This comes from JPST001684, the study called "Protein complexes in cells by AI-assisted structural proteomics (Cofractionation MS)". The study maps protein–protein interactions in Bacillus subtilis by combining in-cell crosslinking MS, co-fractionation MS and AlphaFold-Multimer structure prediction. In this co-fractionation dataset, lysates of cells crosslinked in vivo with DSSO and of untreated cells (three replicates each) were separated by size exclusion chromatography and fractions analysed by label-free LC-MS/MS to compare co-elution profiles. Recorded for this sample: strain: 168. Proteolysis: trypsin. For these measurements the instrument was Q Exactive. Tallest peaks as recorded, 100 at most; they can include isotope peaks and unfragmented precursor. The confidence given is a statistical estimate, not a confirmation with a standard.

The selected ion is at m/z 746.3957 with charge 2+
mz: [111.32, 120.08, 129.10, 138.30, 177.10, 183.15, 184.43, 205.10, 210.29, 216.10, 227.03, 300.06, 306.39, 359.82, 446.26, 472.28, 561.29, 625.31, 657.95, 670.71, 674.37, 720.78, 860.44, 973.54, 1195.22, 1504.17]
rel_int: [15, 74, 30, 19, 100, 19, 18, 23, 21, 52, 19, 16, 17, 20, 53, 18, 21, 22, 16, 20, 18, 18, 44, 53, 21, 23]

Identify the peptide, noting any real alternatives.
{"GFSQVLWLDGIEK": 0.99}

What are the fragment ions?
446.26: y4
561.29: y5 +D
674.37: y6 +L
973.54: y8 +LW
205.10: b2 +GF
129.10: y1-H2O
177.10: a2
216.10: internal SQ
120.08: Imm-F

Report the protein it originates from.
Branched-chain-amino-acid aminotransferase 2 (ilvK, P39576), residues 216 to 228.

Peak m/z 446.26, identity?
m/z 446.26 corresponds to y4, i.e. the last 4 residues (GIEK), charge 1+.